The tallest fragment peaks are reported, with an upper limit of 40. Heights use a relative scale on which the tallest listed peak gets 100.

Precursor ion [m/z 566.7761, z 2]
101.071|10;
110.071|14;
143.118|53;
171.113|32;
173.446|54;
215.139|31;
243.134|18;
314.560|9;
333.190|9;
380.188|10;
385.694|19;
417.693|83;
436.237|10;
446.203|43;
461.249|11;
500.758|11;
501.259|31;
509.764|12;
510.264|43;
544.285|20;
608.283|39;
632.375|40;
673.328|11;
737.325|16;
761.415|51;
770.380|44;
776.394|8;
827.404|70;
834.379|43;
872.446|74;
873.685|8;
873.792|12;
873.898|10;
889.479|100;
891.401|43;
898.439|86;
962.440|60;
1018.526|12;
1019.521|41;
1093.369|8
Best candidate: AVAGPEM(ox)QTGR - confident
Mods: oxidation on M7
Chemical formula: C45H77N15O17S
Calculated monoisotopic mass: 1131.5343 Da
Precursor mass error: +3.0 ppm
Protein: EGF-containing fibulin-like extracellular matrix protein 1 (EFEMP1, Q12805)
Organism: Homo sapiens
Neutral mass: 1131.538 Da
Residues whose order the peaks leave open: A1-V2, T9-R11
Ion assignments:
101.071|10 (imm Q);
110.071|14 (?);
143.118|53 (a(2));
171.113|32 (b(2));
173.446|54 (?);
215.139|31 (?);
243.134|18 (?);
314.560|9 (?);
333.190|9 (y(3));
380.188|10 (?);
385.694|19 (y(7)-64^2);
417.693|83 (y(7)^2);
436.237|10 (?);
446.203|43 (y(8)^2);
461.249|11 (y(4));
500.758|11 (?);
501.259|31 (?);
509.764|12 (?);
510.264|43 (?);
544.285|20 (y(5)-64);
608.283|39 (y(5));
632.375|40 (?);
673.328|11 (y(6)-64);
737.325|16 (y(6));
761.415|51 (?);
770.380|44 (y(7)-64);
776.394|8 (?);
827.404|70 (y(8)-64);
834.379|43 (y(7));
872.446|74 (?);
873.685|8 (?);
873.792|12 (?);
873.898|10 (?);
889.479|100 (?);
891.401|43 (y(8));
898.439|86 (y(9)-64);
962.440|60 (y(9));
1018.526|12 (?);
1019.521|41 (?);
1093.369|8 (?)

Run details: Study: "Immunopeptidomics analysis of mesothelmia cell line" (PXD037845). Taxonomy: Homo sapiens. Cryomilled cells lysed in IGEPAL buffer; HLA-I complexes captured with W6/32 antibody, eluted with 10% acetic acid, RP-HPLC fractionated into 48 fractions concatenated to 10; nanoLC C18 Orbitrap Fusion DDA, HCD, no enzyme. The peptides were analyzed without enzymatic digestion. Spectra were acquired on Orbitrap Fusion.